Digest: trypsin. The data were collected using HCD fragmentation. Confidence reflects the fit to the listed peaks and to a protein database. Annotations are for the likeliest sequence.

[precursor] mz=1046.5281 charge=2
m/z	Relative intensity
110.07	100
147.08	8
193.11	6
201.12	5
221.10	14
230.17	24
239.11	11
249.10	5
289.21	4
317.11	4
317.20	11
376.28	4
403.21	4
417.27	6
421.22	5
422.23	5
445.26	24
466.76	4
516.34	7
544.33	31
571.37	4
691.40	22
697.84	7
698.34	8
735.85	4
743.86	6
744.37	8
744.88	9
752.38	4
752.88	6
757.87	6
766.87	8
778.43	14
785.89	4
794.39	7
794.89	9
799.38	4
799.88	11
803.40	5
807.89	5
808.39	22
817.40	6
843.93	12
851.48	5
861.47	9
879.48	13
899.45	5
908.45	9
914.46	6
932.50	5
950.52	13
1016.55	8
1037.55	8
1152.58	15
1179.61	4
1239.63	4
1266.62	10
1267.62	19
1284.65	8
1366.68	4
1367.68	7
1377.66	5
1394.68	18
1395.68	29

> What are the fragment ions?
110.07	imm(H)
147.08	y1
201.12	int TV
221.10	int HT-H2O
230.17	cleaved tag
239.11	int HT
289.21	a1
317.11	int SDN
317.20	b1
417.27	a2
445.26	b2
516.34	a3
544.33	b3
691.40	b4
778.43	b5
807.89	b13-H2O^2+
851.48	a6
861.47	b6-H2O
879.48	b6
932.50	b7-H2O
950.52	b7
1037.55	b8
1152.58	b9
1266.62	b10
1366.68	a11
1377.66	b11-NH3
1394.68	b11
1395.68	b11 M+1

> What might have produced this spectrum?
  [TMT6plex]-SQVFSTASDNQHTVTIQ, probability 99%

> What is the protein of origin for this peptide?
Endoplasmic reticulum chaperone BiP (Hsc70-3, P29844), residues 448 to 464 (shared; other genes: 1).